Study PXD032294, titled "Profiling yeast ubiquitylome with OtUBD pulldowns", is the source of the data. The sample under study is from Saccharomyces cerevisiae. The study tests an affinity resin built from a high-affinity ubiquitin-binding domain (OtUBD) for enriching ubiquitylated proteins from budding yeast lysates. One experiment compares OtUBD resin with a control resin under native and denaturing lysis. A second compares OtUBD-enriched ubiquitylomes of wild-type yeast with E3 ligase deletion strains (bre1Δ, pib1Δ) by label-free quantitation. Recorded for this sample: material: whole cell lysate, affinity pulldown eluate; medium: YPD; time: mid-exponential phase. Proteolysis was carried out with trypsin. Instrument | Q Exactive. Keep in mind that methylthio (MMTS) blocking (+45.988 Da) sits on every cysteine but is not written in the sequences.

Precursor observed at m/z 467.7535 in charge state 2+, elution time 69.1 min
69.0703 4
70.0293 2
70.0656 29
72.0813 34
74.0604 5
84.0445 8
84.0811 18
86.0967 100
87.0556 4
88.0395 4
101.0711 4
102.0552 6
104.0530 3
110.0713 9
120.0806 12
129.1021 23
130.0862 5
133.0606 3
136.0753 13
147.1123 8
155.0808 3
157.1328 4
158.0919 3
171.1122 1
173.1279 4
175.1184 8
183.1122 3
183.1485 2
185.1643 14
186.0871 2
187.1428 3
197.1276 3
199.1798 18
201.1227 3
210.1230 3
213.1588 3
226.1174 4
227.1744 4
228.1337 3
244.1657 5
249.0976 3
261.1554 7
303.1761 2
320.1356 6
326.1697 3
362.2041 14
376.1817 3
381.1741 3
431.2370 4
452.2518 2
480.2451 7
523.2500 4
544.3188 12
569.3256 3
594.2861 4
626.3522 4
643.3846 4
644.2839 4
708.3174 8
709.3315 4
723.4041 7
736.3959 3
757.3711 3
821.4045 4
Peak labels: [(86.0967, "immonium L/I"), (129.1021, "y1-H2O"), (199.1798, "a2"), (84.0811, "immonium K-NH3"), (120.0806, "immonium F"), (147.1123, "y1"), (261.1554, "y2"), (130.0862, "y1-NH3"), (227.1744, "b2"), (87.0556, "immonium N"), (821.4045, "y7"), (594.2861, "y5"), (523.2500, "y4"), (88.0395, "immonium D"), (376.1817, "y3")]
What it could be:
- ILNAFDNK | 99%
Elemental formula: C42H67N11O13 | Monoisotopic mass: 933.4920 Da | Share of listed intensity explained: 43% | Bond coverage: 7 of 7 | From protein: Uridine kinase (URK1, P27515) | Residues: 459-466